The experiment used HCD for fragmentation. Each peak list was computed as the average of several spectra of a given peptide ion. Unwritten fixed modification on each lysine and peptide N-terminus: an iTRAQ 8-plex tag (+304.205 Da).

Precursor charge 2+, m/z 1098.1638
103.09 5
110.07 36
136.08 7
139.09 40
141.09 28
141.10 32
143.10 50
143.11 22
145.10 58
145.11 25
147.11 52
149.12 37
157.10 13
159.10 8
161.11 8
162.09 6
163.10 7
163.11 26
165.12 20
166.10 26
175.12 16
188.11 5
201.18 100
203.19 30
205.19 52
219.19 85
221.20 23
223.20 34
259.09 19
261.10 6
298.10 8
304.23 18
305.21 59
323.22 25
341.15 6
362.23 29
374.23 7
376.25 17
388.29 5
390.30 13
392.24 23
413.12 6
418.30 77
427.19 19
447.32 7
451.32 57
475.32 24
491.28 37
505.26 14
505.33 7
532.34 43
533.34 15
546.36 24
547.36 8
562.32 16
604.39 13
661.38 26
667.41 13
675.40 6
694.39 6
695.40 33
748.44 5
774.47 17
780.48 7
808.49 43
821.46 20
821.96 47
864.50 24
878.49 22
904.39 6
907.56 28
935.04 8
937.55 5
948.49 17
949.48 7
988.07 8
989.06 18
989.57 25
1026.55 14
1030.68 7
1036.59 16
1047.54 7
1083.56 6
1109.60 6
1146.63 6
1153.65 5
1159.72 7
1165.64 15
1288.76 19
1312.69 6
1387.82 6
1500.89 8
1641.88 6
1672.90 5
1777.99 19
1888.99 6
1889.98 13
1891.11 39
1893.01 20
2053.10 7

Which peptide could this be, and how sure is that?
  INYLVEEFKK	very high, 99%

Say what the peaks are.
136.08 [Imm-Y] | 305.21 [intact tag] | 390.30 [a1] | 418.30 [b1] | 451.32 [y1] | 505.26 [int(YLVE)] | 532.34 [b2] | 533.34 [b2 13C] | 667.41 [a3] | 695.40 [b3] | 780.48 [a4] | 808.49 [b4] | 864.50 [b9-NH3++] | 907.56 [b5] | 1030.68 [y3] | 1036.59 [b6] | 1159.72 [y4] | 1165.64 [b7] | 1288.76 [y5] | 1312.69 [b8] | 1387.82 [y6] | 1500.89 [y7] | 1777.99 [y9]

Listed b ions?
b1, b2, b3, b4, b5, b6, b7 and b8.

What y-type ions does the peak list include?
y1, y3, y4, y5, y6, y7 and y9.

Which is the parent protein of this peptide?
Chaperone protein DnaK (dnaK, P0A6Y8), residues 237 to 246.